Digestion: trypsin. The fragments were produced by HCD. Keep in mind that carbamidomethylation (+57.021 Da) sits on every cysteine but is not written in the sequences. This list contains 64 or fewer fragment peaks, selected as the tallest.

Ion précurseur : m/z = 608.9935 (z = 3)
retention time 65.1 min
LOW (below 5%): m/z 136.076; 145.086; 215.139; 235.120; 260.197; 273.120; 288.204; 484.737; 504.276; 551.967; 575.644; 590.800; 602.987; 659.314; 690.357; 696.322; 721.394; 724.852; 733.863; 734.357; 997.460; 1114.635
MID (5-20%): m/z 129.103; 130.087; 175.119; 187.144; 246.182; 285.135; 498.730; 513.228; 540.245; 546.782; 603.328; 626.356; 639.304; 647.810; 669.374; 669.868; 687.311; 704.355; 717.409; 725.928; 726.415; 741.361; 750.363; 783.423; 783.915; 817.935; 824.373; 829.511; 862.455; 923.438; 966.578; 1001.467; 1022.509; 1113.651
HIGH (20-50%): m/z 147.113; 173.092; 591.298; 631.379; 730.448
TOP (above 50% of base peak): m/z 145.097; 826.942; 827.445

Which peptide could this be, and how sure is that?
1. TASDLSHFHVVGTNIVK (99%)

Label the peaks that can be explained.
mz,ion
129.103,y1-H2O
130.087,y1-NH3
145.097,a2
147.113,y1
173.092,b2
246.182,y2
273.120,GTN internal
285.135,HF internal
498.730,b9++
602.987,parent-H2O+++
631.379,y6
669.374,y12++
717.409,y13-NH3++
724.852,b14-H2O++
730.448,y7
733.863,b14++
734.357,b14++ 13C
783.423,y14++
817.935,y15-H2O++
826.942,y15++
827.445,y15++ 13C
829.511,y8
862.455,y16++
966.578,y9
1113.651,y10

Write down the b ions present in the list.
b2, b9 and b14.

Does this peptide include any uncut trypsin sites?
None were missed.

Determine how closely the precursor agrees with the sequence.
Theoretical m/z 608.9916; mass error +3.1 ppm.

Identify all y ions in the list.
y1, y2, y6, y7, y8, y9, y10, y12, y14, y15 and y16.